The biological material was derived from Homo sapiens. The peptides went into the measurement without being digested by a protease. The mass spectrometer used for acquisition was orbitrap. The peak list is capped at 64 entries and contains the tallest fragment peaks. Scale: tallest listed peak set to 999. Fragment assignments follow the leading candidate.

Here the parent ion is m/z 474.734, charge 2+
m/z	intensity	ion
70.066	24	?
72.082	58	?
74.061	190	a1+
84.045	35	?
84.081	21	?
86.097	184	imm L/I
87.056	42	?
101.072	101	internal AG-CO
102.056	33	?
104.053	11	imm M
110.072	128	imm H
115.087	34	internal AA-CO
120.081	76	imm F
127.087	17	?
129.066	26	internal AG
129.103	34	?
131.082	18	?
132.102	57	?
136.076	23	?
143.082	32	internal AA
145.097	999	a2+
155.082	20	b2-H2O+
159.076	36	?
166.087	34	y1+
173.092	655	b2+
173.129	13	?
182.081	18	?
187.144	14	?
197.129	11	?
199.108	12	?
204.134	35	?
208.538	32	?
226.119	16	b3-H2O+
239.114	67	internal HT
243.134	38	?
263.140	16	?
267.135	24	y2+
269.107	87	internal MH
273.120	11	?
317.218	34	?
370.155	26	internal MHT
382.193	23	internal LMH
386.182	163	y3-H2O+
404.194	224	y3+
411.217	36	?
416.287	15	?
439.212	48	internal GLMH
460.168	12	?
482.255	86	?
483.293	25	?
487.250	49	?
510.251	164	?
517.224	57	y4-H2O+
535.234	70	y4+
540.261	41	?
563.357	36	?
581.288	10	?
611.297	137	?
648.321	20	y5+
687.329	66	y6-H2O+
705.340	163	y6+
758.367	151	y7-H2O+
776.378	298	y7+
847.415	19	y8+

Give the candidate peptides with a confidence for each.
TAAGLMHTF
Estimated confidence: very high

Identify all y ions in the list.
y1, y2, y3, y4, y5, y6, y7 and y8.